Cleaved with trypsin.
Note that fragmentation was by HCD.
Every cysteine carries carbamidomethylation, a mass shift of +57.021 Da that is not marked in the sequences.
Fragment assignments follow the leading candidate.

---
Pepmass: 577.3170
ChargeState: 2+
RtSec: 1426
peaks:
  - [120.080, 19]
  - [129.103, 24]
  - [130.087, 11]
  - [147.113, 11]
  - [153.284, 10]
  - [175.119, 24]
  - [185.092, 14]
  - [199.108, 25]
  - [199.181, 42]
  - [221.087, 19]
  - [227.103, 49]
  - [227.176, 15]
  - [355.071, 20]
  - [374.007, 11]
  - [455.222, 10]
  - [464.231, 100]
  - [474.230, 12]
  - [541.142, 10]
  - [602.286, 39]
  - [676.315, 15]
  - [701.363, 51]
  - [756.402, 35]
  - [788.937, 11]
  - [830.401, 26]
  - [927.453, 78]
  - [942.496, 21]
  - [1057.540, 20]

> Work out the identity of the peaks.
175.12 → y1+ +R
474.23 → y4+ +SPD
602.29 → y5+ +Q
701.36 → y6+ +V
830.40 → y7+ +E
927.45 → y8+ +P
464.23 → y8++
227.18 → b2+ +LL
455.22 → y8-H2O++
199.18 → a2+
185.09 → int SP
199.11 → int PE-CO
227.10 → int PE

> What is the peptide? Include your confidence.
LLPEVQSPDR, 0.99

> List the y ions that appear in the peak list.
y1, y4, y5, y6, y7 and y8.

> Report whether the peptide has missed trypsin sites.
None were missed.

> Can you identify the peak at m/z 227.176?
The signal at m/z 227.176 corresponds to b2+, namely the first 2 residues (LL), charge 1+.

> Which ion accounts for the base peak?
m/z 464.231 represents y8++, namely the last 8 residues (PEVQSPDR), charge 2+.